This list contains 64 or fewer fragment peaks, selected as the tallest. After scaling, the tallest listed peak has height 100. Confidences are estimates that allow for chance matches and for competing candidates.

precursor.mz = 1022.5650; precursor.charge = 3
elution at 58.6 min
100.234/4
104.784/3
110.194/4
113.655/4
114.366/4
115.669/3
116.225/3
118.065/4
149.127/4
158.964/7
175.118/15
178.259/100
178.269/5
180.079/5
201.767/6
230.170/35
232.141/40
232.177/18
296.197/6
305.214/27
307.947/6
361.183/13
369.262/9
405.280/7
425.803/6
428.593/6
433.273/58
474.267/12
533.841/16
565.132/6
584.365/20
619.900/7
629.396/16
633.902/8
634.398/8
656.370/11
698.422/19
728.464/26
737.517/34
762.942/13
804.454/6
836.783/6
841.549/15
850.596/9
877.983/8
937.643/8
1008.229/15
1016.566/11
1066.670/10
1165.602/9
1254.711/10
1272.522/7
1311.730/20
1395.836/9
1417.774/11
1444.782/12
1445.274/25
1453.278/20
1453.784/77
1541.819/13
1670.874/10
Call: (tmtpro)-K(tmtpro)LSETVEETEGNSFK(tmtpro)LEGR
Certainty: 90%
Precursor mass error: -4.3 ppm
Share of listed intensity explained: 41%
Bond coverage: 14 of 18
From protein: Titin (Ttn, A2ASS6)
Protein positions: 9142-9160
Stretches of unproven order: T9-E10, N12-K15
Labelled peaks: 175.118 (y1); 232.141 (y2); 305.214 (tag ion); 361.183 (y3); 369.262 (b1^2); 425.803 (b2^2); 474.267 (y4); 533.841 (b4^2); 584.365 (b5^2); 633.902 (b6^2); 656.370 (y9^2); 698.422 (b7^2); 737.517 (b1); 762.942 (b8^2); 804.454 (b9-H2O^2); 850.596 (b2); 877.983 (b10^2); 937.643 (b3); 1016.566 (precursor-H2O^3); 1066.670 (b4); 1254.711 (y8); 1311.730 (y9); 1395.836 (b7); 1417.774 (b17^2); 1541.819 (y11); 1670.874 (y12)

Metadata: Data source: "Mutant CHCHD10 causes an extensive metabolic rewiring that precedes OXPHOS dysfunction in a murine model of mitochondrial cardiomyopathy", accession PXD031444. The material is from Mus musculus. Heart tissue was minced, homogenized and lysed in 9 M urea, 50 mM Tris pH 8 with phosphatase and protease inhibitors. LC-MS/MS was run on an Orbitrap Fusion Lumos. Conditions of this sample: material: heart. The protein sample was treated with trypsin for digestion. Acquisition details: instrument Orbitrap Fusion Lumos, fragmentation HCD.